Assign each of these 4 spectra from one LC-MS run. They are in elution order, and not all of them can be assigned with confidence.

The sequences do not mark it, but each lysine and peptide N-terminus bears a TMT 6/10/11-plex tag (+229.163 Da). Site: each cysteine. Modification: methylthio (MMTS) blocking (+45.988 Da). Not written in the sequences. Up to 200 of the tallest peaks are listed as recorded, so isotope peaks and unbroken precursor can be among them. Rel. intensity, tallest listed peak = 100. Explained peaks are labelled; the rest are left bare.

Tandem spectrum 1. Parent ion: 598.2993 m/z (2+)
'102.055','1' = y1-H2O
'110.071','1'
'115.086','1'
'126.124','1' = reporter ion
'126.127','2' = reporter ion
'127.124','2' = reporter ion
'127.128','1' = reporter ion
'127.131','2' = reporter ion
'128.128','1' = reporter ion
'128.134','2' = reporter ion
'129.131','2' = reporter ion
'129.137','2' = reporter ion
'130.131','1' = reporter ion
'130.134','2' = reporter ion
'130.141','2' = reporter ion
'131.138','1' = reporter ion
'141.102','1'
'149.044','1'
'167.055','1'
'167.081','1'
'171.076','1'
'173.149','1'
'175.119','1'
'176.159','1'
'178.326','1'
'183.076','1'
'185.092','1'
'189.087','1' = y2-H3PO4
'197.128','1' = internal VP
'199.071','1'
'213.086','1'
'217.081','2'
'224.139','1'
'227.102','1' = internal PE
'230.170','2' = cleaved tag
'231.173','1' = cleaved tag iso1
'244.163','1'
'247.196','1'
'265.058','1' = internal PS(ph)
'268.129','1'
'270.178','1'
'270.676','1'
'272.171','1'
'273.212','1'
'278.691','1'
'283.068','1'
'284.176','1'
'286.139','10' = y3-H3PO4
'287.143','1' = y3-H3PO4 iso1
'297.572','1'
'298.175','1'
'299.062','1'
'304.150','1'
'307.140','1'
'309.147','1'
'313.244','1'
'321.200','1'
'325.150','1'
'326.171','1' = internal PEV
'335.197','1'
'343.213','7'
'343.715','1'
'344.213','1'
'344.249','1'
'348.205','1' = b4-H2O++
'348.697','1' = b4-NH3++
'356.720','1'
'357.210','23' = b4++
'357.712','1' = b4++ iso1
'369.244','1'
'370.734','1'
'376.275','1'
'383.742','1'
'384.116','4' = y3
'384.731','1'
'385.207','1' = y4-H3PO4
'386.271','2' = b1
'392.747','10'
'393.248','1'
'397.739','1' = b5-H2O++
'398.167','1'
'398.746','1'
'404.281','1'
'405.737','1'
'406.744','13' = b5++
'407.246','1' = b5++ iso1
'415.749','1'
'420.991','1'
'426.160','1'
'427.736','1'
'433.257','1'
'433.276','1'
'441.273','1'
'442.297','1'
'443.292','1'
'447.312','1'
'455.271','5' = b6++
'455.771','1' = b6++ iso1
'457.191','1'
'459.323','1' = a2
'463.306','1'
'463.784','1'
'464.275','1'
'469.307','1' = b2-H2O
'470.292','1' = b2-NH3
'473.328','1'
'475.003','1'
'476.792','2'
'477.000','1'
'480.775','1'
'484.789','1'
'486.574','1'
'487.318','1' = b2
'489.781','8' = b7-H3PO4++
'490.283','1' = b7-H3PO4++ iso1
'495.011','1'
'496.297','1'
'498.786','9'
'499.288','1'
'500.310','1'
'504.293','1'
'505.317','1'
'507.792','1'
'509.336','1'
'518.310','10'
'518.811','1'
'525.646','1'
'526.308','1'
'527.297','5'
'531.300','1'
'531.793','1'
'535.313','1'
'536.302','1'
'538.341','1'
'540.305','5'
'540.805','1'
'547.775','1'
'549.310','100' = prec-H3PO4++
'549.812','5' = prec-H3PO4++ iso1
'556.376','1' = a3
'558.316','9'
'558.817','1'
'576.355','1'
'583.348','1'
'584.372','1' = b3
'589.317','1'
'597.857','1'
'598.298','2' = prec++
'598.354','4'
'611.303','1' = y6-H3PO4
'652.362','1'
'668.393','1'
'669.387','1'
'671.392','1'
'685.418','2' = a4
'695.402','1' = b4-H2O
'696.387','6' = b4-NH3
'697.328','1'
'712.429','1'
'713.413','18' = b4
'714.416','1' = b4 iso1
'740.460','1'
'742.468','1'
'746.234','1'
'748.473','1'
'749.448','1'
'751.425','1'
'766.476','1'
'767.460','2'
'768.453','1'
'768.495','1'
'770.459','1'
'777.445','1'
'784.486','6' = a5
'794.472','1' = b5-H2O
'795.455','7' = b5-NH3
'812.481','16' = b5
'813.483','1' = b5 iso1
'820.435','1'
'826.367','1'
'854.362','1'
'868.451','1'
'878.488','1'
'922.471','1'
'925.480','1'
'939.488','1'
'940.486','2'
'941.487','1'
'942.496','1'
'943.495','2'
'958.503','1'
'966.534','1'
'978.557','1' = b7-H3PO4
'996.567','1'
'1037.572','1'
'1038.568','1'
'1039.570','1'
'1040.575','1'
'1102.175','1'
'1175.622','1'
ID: RTPEVPS(ph)T
Certainty: moderate, 80%
Also possible: RTPEVPST(ph) - very weak, 15%
These differ only in where the modification sits.
Protein: G-protein coupled receptor 157 (Gpr157, Q8C206)

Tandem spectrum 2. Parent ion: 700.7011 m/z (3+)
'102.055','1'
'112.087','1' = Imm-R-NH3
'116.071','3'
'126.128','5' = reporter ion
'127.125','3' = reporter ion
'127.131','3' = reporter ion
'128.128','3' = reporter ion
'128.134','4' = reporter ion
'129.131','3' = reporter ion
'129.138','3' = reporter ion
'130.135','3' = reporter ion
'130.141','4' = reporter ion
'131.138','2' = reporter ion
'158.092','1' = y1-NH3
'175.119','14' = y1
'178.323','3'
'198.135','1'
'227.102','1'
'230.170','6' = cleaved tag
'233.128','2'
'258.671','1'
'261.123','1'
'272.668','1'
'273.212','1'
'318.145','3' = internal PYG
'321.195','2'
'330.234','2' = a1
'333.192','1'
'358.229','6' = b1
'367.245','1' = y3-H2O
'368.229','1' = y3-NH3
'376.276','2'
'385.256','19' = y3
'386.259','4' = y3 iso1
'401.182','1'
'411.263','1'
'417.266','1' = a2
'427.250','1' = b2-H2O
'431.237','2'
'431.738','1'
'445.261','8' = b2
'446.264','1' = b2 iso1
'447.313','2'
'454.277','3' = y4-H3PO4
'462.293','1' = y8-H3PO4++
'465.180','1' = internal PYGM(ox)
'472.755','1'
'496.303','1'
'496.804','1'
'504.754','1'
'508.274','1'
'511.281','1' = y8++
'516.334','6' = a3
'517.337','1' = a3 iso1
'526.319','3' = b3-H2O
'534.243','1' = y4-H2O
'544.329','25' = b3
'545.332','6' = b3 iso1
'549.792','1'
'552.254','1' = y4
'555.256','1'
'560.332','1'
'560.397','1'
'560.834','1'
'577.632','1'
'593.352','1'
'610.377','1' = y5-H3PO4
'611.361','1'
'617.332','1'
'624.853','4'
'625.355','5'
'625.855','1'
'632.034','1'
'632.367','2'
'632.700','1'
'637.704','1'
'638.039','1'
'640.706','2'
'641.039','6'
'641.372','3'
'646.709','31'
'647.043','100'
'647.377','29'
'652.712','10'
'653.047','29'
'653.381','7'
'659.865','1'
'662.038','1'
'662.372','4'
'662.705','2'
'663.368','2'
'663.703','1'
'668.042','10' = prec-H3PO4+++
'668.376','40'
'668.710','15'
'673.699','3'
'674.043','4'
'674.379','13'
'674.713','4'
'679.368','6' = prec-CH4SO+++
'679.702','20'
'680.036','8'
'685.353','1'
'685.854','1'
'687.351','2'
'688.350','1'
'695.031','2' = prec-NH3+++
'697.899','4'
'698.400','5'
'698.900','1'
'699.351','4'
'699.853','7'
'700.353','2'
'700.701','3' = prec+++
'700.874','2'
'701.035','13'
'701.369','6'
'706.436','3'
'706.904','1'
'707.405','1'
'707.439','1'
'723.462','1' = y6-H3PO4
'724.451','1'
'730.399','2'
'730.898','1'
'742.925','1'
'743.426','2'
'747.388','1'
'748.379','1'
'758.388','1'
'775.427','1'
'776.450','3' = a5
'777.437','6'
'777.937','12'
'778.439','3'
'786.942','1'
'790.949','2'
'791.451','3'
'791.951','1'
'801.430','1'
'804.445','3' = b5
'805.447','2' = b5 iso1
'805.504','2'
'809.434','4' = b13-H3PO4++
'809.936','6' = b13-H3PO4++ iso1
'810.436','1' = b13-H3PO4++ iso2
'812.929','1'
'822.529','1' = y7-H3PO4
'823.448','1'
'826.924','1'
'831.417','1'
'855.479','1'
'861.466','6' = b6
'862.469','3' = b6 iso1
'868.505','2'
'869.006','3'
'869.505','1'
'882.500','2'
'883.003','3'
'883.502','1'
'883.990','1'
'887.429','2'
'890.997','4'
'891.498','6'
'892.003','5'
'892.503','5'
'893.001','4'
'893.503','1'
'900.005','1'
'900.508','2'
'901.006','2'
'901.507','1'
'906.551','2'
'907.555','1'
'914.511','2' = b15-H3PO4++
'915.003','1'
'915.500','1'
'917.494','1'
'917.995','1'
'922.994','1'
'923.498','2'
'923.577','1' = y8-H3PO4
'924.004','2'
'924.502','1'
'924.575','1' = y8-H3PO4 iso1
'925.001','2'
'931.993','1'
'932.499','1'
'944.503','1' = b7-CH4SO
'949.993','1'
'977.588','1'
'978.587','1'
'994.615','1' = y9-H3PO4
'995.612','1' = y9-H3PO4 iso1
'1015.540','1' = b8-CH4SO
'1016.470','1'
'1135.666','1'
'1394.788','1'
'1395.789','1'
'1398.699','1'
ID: QSVPYGM(ox)ATVIRS(ph)PLR
Certainty: very strong, 99%
Cleavages seen: 9 of 15 | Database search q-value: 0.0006 | Protein: Junctophilin-1 (Jph1, Q9ET80) | Order taken from the database: P4-Y5, M7-A8, T9-R12, P14-L15

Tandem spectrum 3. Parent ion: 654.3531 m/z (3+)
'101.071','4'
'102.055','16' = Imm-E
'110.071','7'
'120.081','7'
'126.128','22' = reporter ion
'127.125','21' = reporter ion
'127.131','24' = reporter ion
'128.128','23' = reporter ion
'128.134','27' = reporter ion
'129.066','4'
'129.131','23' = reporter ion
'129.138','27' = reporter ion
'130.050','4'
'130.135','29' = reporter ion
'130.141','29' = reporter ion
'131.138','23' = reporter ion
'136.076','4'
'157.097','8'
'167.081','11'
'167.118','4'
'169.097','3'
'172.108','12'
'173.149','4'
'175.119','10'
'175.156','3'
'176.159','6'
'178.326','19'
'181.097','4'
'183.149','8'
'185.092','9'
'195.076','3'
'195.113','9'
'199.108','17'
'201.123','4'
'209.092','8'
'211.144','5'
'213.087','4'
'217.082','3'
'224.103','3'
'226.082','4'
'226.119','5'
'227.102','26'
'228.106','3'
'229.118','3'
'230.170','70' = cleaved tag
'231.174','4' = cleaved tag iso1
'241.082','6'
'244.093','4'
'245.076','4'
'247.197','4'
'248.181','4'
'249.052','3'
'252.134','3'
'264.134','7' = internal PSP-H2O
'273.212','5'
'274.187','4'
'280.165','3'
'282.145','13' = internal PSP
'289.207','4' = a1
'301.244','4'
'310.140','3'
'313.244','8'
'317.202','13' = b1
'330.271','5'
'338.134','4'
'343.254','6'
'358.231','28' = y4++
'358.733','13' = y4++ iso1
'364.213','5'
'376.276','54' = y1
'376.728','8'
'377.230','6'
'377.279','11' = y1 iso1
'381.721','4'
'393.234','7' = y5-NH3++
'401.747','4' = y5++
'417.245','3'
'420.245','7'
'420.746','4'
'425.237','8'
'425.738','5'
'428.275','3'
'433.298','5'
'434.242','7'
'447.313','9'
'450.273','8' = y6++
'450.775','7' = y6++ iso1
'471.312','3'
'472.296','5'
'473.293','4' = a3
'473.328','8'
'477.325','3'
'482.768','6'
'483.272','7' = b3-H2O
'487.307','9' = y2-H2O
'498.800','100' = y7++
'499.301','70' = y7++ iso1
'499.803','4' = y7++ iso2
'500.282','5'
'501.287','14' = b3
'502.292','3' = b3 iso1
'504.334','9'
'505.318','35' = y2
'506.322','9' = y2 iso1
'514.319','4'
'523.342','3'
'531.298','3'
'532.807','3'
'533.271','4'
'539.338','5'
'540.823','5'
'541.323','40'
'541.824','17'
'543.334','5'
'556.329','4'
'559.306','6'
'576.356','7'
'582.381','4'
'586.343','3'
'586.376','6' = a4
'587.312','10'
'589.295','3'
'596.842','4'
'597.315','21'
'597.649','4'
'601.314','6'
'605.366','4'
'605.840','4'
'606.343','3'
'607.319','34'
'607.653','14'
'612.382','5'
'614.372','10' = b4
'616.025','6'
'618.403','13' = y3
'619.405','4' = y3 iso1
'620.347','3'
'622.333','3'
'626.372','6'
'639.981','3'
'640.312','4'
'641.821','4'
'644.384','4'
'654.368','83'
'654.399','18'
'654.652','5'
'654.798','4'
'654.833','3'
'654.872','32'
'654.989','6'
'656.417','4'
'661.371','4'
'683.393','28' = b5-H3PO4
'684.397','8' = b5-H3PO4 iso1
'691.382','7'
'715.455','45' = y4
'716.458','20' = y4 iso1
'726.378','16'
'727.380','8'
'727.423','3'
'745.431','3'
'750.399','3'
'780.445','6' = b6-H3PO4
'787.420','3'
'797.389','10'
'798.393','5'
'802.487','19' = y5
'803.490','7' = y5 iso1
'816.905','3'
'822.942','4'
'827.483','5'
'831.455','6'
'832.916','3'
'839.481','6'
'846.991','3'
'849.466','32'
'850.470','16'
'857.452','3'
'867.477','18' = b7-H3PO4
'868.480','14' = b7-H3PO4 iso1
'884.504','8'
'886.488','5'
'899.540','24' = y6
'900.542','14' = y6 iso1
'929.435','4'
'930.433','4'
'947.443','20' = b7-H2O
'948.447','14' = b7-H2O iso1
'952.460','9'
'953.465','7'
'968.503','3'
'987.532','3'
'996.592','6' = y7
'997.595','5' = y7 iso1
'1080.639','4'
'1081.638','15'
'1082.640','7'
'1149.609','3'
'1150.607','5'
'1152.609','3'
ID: SPSLS(ph)PSPPSPIEK
Certainty: very strong, 98%
Cleavages seen: 10 of 13 | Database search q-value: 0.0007 | Protein: Microtubule-associated protein 1B (Map1b, P14873) | Order taken from the database: P2-S3, S5-S7

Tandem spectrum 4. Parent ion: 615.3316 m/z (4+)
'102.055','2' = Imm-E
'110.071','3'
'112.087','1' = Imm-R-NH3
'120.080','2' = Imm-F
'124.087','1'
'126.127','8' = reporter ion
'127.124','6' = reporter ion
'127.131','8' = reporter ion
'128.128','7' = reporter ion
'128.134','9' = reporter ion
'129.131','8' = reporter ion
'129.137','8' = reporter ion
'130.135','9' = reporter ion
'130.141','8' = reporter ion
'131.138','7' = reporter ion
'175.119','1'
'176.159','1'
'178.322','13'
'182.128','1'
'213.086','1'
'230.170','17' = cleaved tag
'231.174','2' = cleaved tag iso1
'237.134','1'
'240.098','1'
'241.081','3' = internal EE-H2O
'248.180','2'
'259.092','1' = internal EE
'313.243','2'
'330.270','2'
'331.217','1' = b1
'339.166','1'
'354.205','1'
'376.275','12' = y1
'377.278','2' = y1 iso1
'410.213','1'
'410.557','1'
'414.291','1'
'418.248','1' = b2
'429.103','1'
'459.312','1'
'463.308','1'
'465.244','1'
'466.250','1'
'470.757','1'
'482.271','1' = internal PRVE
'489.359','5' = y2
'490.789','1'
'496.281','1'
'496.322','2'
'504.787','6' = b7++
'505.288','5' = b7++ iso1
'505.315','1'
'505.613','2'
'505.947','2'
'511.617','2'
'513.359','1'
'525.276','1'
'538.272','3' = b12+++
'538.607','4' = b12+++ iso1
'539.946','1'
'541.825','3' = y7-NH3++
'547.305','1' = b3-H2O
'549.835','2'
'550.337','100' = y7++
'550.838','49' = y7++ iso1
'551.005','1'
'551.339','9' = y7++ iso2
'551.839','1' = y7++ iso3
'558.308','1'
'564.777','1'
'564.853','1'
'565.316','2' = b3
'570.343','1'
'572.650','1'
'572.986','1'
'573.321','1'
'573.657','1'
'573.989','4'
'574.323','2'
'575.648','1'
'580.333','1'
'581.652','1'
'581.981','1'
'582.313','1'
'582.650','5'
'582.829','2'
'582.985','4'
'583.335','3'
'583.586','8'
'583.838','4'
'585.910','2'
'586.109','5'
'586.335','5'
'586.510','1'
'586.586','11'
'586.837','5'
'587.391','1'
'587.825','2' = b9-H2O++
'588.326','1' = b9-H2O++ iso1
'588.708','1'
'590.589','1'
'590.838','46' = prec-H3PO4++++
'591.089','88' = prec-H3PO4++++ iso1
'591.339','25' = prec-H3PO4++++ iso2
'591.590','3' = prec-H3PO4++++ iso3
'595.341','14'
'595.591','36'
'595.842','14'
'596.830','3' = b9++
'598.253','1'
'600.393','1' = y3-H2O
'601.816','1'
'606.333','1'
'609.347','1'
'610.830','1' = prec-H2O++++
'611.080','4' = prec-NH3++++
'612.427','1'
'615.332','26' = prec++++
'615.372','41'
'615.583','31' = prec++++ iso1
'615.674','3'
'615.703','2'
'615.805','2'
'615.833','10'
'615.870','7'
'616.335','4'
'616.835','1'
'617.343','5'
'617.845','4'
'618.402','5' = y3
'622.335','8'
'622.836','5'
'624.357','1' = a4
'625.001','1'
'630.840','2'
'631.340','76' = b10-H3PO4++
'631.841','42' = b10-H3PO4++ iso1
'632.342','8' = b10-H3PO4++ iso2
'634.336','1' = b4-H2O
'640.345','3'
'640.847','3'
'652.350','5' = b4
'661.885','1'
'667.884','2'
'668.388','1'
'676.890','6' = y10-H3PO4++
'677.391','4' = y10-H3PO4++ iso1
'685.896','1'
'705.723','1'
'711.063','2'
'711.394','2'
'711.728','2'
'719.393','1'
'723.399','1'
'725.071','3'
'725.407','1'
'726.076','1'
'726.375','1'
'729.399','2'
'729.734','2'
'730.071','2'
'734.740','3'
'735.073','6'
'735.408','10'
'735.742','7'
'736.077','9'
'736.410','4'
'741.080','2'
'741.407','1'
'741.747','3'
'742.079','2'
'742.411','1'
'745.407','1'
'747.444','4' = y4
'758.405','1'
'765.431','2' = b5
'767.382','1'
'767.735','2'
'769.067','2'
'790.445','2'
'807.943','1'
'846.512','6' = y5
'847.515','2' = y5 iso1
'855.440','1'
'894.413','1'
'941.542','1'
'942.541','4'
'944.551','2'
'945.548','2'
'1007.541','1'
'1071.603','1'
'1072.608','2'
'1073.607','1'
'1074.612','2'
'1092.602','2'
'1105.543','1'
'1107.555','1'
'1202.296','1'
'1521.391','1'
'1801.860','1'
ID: TSFSLSRPSS(ph)PRVEELK
Certainty: very strong, 98%
Cleavages seen: 13 of 16 | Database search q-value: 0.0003 | Protein: RNA exonuclease 1 homolog (Rexo1, Q7TT28) | Order taken from the database: S6-R7, P8-S9, P11-R12

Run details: The biological source of the sample is Mus musculus. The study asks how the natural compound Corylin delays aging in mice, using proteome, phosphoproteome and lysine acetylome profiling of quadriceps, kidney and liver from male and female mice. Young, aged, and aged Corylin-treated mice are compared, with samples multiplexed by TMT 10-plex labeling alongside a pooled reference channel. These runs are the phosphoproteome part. Protease: trypsin. The mass spectrometer used for acquisition was Orbitrap Fusion Lumos.